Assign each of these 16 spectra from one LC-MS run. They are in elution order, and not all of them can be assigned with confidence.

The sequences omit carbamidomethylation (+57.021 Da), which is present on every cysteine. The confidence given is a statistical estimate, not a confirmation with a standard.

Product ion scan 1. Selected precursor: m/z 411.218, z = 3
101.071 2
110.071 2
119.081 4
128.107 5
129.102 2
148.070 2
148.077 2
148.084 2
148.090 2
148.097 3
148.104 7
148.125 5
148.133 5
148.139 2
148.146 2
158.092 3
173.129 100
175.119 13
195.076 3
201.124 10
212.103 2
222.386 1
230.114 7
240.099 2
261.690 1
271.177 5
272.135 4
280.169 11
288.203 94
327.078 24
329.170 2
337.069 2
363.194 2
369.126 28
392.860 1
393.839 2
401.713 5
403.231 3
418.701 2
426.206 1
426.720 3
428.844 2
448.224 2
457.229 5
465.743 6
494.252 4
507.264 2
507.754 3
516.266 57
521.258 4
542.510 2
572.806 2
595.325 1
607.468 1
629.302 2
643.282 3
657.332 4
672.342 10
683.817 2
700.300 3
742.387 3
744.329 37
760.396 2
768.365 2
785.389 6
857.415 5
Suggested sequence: SITQQDRDLR (99%)
Peaks accounted for:
101.071 imm(Q)
158.092 y1-NH3
173.129 a2
175.119 y1
201.124 b2
212.103 internal-TQ-H2O
230.114 internal-TQ
271.177 y2-NH3
272.135 internal-DR
280.169 y4^2+
288.203 y2
329.170 y5-NH3^2+
401.713 y6^2+
403.231 y3
457.229 y7-NH3^2+
465.743 y7^2+
507.264 y8-H2O^2+
507.754 y8-NH3^2+
516.266 y8^2+
572.806 y9^2+
657.332 y5-NH3
785.389 y6-NH3

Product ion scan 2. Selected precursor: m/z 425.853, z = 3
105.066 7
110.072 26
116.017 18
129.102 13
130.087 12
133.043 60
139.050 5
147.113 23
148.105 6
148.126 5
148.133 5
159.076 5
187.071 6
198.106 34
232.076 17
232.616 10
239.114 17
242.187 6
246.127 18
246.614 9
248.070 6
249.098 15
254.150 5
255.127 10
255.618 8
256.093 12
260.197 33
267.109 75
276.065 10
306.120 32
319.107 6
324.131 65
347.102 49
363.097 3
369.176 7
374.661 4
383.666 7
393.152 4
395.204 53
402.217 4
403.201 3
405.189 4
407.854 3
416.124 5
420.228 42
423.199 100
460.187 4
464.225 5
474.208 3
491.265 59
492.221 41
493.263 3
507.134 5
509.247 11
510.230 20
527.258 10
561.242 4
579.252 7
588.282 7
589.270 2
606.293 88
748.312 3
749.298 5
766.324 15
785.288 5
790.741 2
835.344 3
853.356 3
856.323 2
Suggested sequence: HEGVSCDACLK (99%)
Peaks accounted for:
110.072 imm(H)
129.102 y1-H2O
130.087 y1-NH3
133.043 imm(C(cam))
147.113 y1
159.076 internal-EG-CO
187.071 internal-EG
232.076 internal-AC
239.114 a2
242.187 y2-H2O
246.614 b5-H2O^2+
248.070 internal-SC
249.098 b2-H2O
255.618 b5^2+
260.197 y2
267.109 b2
276.065 internal-CD
306.120 b3-H2O
324.131 b3
347.102 internal-CDA
363.097 internal-SCD
374.661 y6-H2O^2+
383.666 y6^2+
393.152 b7^2+
395.204 a4
402.217 y3-H2O
403.201 y3-NH3
405.189 b4-H2O
420.228 y3
423.199 b4
460.187 internal-DACL
491.265 y4
492.221 b5-H2O
507.134 internal-CDAC
510.230 b5
588.282 y5-H2O
589.270 y5-NH3
606.293 y5
748.312 y6-H2O
749.298 y6-NH3
766.324 y6
785.288 b7
835.344 y7-H2O
853.356 y7
856.323 b8

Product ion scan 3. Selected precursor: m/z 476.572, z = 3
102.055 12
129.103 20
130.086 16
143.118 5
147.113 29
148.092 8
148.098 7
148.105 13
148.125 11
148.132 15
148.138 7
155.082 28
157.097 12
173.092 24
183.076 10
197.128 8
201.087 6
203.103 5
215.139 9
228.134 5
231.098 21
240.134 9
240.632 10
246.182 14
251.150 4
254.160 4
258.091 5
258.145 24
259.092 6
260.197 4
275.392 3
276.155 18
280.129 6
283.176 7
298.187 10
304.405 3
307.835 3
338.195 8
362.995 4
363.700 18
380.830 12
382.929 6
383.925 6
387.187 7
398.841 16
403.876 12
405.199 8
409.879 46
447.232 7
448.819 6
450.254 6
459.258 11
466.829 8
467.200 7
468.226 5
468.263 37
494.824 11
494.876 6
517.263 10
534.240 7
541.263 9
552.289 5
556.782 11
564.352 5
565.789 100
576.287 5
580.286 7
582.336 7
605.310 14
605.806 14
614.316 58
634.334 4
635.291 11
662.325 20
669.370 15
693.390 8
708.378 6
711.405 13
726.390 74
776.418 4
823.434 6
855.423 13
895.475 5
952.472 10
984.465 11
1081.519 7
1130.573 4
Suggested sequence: EAPPRELTEEEK (99%)
Peaks accounted for:
102.055 a1
129.103 y1-H2O
130.086 y1-NH3
147.113 y1
173.092 a2
183.076 b2-H2O
201.087 b2
203.103 y3^2+
258.145 y2-H2O
276.155 y2
280.129 b3-H2O
387.187 y3-H2O
405.199 y3
409.879 y10^3+
517.263 y8^2+
534.240 y4
556.782 y9-H2O^2+
565.789 y9^2+
605.310 y10-H2O^2+
605.806 y10-NH3^2+
614.316 y10^2+
635.291 y5
662.325 b6-H2O
1130.573 y9

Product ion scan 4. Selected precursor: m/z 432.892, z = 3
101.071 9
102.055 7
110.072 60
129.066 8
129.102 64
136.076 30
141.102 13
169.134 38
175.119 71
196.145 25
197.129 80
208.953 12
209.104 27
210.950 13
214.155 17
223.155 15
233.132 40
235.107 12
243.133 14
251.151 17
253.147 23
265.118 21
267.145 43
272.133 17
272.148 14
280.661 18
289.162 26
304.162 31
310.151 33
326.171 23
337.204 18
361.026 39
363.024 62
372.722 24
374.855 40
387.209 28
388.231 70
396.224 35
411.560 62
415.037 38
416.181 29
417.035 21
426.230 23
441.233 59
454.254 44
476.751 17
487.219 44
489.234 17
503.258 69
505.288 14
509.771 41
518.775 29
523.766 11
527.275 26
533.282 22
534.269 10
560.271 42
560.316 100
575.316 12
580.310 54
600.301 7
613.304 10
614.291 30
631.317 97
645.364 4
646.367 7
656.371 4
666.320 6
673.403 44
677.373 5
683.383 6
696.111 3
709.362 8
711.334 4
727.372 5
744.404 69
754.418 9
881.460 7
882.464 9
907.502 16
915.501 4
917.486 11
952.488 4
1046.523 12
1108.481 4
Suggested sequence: M(ox)LEYALKQER (99%)
Peaks accounted for:
101.071 imm(Q)
102.055 imm(E)
136.076 imm(Y)
175.119 y1
197.129 b2-CH4SO
233.132 a2
272.148 y4-NH3^2+
280.661 y4^2+
304.162 y2
326.171 b3-CH4SO
337.204 y5^2+
372.722 y6^2+
411.560 precursor-CH4SO^3+
454.254 y7^2+
489.234 b4-CH4SO
509.771 y8-H2O^2+
518.775 y8^2+
560.271 b5-CH4SO
560.316 y4
575.316 y9^2+
656.371 y5-NH3
673.403 y5
907.502 y7

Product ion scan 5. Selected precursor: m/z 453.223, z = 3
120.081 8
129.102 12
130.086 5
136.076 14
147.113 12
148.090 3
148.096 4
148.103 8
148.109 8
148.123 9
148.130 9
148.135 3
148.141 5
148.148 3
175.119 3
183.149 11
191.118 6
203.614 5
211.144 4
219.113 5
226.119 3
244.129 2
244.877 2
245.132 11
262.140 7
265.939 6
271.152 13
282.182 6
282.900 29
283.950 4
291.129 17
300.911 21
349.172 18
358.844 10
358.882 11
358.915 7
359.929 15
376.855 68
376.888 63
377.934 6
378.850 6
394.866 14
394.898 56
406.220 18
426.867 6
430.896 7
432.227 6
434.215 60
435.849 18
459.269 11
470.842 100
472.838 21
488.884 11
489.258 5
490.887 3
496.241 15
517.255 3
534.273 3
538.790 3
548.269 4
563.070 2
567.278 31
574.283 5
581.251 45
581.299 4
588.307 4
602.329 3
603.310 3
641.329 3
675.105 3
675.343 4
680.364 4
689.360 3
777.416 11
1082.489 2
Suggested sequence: RNYM(ox)PLAFSDK (99%)
Peaks accounted for:
120.081 imm(F)
129.102 y1-H2O
130.086 y1-NH3
136.076 imm(Y)
147.113 y1
244.129 y2-H2O
262.140 y2
271.152 b2
282.182 internal-PLA
291.129 b4^2+
349.172 y3
406.220 a3
434.215 b3
496.241 y4
517.255 b4-CH4SO
567.278 y5
581.251 b4
680.364 y6
777.416 y7

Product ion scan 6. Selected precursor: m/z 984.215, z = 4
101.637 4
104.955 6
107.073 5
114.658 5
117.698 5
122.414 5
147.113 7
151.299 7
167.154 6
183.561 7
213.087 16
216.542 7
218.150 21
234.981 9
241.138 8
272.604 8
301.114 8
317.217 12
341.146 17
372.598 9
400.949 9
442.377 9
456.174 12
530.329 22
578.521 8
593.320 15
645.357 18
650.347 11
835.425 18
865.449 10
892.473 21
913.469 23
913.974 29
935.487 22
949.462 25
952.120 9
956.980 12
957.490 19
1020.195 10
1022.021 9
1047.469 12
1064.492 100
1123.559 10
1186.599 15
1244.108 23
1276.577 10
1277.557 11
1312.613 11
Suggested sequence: unassigned

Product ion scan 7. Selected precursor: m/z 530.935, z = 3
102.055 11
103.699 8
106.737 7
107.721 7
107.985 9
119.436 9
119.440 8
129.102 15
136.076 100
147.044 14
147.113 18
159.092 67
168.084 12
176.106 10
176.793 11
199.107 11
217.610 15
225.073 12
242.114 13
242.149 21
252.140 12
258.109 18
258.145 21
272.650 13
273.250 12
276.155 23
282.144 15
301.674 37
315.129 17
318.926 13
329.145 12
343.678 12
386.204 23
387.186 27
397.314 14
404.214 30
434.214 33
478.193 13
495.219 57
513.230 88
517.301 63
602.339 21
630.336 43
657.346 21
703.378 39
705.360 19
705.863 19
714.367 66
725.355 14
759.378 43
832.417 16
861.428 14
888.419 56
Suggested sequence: YNRPVEEWLQEK (99%)
Peaks accounted for:
102.055 imm(E)
129.102 y1-H2O
136.076 imm(Y)
147.113 y1
159.092 imm(W)
217.610 b3^2+
242.149 internal-LQ
258.109 internal-QE
258.145 y2-H2O
276.155 y2
343.678 y5-NH3^2+
386.204 y3-H2O
387.186 y3-NH3
404.214 y3
434.214 b3
517.301 y4
602.339 a5
630.336 b5
657.346 y10^2+
703.378 y5
705.360 y11-H2O^2+
705.863 y11-H2O^2+ 13C
714.367 y11^2+
759.378 b6
832.417 y6
888.419 b7

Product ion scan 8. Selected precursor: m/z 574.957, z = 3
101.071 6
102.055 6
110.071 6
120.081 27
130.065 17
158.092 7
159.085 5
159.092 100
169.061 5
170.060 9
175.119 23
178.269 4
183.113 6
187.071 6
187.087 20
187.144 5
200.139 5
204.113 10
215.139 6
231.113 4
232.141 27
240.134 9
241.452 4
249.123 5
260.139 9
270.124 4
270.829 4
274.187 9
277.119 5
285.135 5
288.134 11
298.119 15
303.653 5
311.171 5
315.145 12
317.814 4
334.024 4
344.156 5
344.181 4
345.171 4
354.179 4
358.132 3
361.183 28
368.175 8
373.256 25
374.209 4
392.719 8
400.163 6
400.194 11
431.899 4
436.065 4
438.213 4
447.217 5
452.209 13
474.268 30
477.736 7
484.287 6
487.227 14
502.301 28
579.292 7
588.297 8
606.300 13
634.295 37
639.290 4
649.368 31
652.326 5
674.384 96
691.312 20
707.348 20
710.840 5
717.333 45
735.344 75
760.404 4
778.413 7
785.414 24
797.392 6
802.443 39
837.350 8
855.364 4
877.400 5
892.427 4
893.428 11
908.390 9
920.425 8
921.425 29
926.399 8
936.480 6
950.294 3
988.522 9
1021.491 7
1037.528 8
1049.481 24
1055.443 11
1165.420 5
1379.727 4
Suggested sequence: ARGDSFTWQVTLEGR (99%)
Peaks accounted for:
101.071 imm(Q)
102.055 imm(E)
120.081 imm(F)
158.092 y1-NH3
159.092 imm(W)
169.061 internal-EG-H2O
175.119 y1
187.071 internal-EG
187.144 internal-TL-CO
215.139 internal-TL
231.113 internal-FT-H2O
232.141 y2
249.123 internal-FT
260.139 internal-TW-CO
270.124 internal-TW-H2O
288.134 internal-TW
315.145 internal-WQ
344.156 y3-NH3
344.181 internal-TLE
361.183 y3
368.175 b7^2+
392.719 y7-H2O^2+
400.194 b4
452.209 b8-H2O^2+
474.268 y4
487.227 b5
606.300 a6
634.295 b6
674.384 y6
707.348 a7
717.333 b7-H2O
735.344 b7
785.414 y7-NH3
802.443 y7
893.428 a8
921.425 b8
988.522 y8
1021.491 a9
1049.481 b9

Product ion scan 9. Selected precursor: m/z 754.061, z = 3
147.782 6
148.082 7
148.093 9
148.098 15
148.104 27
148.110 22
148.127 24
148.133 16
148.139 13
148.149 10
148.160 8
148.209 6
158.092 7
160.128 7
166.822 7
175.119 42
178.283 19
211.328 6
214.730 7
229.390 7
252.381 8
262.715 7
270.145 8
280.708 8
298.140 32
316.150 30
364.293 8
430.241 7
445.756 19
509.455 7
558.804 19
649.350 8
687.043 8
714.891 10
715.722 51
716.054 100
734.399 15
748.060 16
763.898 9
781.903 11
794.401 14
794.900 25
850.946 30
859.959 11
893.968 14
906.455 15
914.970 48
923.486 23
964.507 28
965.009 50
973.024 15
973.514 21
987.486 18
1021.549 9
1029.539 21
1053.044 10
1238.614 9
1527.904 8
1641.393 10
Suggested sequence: DSIVQLCTARPERPMAFLR (90%)
Peaks accounted for:
158.092 y1-NH3
175.119 y1
298.140 b3-H2O
316.150 b3
445.756 y7^2+
558.804 y9^2+
715.722 y18^3+
716.054 y18^3+ 13C
734.399 y6
748.060 precursor-H2O^3+
763.898 b13^2+
794.401 y13-NH3^2+
794.900 y13-NH3^2+ 13C
850.946 y14-NH3^2+
914.970 y15-NH3^2+
923.486 y15^2+
964.507 y16-NH3^2+
965.009 y16-NH3^2+ 13C
973.024 y16^2+

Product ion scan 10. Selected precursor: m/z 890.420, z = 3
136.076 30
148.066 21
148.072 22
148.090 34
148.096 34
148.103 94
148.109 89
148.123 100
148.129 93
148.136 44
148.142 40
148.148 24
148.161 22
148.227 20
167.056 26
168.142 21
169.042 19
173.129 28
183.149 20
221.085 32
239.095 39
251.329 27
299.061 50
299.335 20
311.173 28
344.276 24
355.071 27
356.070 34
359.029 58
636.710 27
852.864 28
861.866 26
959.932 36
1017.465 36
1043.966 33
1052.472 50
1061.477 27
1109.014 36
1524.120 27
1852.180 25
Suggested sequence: KDKEETEGNESSEATSPVNAIYSLA (60%)
Peaks accounted for:
136.076 imm(Y)
852.864 b16-H2O^2+
861.866 b16^2+
959.932 b18^2+
1043.966 b20-NH3^2+
1052.472 b20^2+
1109.014 b21^2+

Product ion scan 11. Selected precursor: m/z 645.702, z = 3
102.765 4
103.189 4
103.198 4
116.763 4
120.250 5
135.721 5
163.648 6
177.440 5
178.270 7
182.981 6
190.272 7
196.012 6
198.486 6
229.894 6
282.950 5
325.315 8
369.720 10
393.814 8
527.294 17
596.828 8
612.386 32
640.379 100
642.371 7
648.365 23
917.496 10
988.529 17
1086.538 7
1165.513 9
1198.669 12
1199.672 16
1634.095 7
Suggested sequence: RAELGLPPLAEDSIQVVK (90%)
Peaks accounted for:
527.294 b5
612.386 a6
640.379 b6
648.365 y12^2+
917.496 y8
988.529 y9
1198.669 y11
1199.672 y11 13C

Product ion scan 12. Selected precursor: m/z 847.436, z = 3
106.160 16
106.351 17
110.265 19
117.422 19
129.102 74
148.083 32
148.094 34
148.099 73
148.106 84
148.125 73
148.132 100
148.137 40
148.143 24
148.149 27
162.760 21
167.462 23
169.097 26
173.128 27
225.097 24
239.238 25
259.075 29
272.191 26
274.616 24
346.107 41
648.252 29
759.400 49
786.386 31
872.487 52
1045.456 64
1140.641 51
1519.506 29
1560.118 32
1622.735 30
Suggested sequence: (pyro)-QM(ox)SVKEDLDKVEPAVIEAQNAVK (60%)
Peaks accounted for:
129.102 y1-H2O
259.075 b2
346.107 b3
759.400 y7
872.487 y8
1045.456 b9

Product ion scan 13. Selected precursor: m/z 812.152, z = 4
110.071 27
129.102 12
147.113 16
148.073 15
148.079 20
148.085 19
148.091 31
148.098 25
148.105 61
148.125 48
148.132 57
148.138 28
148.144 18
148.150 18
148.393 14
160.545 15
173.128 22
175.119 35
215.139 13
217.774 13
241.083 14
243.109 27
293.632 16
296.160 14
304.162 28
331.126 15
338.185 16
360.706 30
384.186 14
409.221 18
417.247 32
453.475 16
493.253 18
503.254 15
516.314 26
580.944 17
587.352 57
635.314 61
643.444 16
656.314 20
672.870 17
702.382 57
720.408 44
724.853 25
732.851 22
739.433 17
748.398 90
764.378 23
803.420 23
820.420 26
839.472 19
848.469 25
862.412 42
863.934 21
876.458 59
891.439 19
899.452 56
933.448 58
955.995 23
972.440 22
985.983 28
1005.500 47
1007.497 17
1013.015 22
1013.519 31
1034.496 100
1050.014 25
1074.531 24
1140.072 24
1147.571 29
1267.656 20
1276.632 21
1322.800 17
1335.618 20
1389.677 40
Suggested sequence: SIRDYIQESENIASLHNQITACDAVLER (99%)
Peaks accounted for:
110.071 imm(H)
173.128 a2
175.119 y1
215.139 internal-IT
243.109 internal-NQ
304.162 y2
331.126 internal-SEN
338.185 internal-SLH
409.221 internal-ASLH
417.247 y3
493.253 internal-LHNQ
503.254 b8^2+
516.314 y4
587.352 y5
635.314 b5
702.382 y6
720.408 a6
724.853 b12^2+
748.398 b6
820.420 y14^2+
848.469 a7
862.412 y7
863.934 y15^2+
876.458 b7
899.452 y16^2+
933.448 y8
955.995 y17^2+
985.983 b17^2+
1005.500 b8
1013.015 y18^2+
1013.519 y18^2+ 13C
1034.496 y9
1050.014 b18^2+
1074.531 b9-H2O
1147.571 y10
1335.618 b11
1389.677 y12

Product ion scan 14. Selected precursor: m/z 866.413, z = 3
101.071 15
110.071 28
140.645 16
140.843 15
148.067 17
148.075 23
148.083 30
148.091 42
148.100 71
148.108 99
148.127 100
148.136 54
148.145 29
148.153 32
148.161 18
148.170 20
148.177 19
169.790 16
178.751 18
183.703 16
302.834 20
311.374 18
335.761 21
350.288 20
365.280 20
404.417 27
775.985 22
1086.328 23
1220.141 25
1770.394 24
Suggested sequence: no reliable match

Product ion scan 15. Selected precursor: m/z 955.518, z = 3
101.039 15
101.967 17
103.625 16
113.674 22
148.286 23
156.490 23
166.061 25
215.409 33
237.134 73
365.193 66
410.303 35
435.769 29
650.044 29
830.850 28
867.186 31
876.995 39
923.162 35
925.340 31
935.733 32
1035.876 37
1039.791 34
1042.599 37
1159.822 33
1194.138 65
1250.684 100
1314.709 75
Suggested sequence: VHQLYETIQRWSPIASTLPELVQR (60%)
Peaks accounted for:
237.134 b2
365.193 b3
876.995 y15^2+
1042.599 y9
1194.138 y20^2+
1250.684 y21^2+
1314.709 y22^2+

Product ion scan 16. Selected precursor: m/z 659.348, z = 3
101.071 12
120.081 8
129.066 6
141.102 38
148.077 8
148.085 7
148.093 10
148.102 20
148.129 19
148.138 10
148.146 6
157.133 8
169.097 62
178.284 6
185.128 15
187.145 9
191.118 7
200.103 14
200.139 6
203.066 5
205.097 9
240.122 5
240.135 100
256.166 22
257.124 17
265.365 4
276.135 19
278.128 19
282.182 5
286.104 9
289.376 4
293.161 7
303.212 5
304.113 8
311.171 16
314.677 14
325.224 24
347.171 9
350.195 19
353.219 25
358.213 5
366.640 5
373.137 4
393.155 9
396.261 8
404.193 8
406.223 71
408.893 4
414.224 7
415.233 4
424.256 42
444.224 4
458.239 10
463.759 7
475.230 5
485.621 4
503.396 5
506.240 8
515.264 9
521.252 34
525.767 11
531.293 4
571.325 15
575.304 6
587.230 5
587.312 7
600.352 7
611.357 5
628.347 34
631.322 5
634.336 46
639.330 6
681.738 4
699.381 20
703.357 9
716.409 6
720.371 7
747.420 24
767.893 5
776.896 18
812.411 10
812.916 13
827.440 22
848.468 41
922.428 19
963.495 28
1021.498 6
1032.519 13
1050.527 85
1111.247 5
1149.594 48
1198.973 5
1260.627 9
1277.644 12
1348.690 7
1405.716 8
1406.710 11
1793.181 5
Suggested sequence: unassigned

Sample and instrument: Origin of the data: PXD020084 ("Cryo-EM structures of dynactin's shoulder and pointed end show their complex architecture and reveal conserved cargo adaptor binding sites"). The sample is from Homo sapiens. Structural study of the dynactin complex combining cryo-EM with crosslinking mass spectrometry to build models of the shoulder and pointed end. Purified dynactin was crosslinked with BS3, digested, and crosslinked peptides were enriched by strong cation exchange and size exclusion chromatography fractionation before LC-MS/MS; crosslinks support subunit assignment. Experimental condition: run type: fraction series; material: purified dynactin complex from brain; treatment: BS3 crosslinking; dose: 1.5 mM BS3; time: 2 hours crosslinking at 4 °C; extract: strong cation exchange crosslink enrichment; fraction: SCX fractions 18-19. Digested with trypsin. Spectra from Orbitrap Fusion Lumos.